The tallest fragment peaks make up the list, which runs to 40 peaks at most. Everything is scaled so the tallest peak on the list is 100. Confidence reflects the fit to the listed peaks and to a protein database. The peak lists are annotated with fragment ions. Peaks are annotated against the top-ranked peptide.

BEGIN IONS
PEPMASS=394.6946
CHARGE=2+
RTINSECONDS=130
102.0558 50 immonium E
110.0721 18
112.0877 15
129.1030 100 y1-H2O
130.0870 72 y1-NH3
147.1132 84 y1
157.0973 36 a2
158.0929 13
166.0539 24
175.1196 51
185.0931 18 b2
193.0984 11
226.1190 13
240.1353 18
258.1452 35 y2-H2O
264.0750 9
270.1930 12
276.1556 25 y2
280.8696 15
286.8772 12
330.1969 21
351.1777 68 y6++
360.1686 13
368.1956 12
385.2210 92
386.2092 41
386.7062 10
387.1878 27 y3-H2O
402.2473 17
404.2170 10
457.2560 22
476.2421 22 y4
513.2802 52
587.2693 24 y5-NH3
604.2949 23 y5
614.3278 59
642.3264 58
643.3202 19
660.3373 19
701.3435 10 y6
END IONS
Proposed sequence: SPQAEEK
Reliability: firm, 98%
Mods: none | Calculated mass: 787.3712 Da | Explained intensity: 48% | Bonds covered: 5 of 6 | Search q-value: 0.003 | Protein match: DnaJ homolog subfamily B member 4 (DNAJB4, Q9UDY4) | Position in protein: 38-44 | Order not fixed by the main ion series: A4-E5

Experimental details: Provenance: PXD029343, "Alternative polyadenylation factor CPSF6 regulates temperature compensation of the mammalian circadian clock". Derived from Homo sapiens. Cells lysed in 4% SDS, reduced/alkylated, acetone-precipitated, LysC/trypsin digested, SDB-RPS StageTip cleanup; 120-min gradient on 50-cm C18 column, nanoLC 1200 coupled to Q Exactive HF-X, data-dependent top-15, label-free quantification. Experimental condition: strain: U-2 OS; material: cells. Protease used: trypsin. Fragmentation | HCD.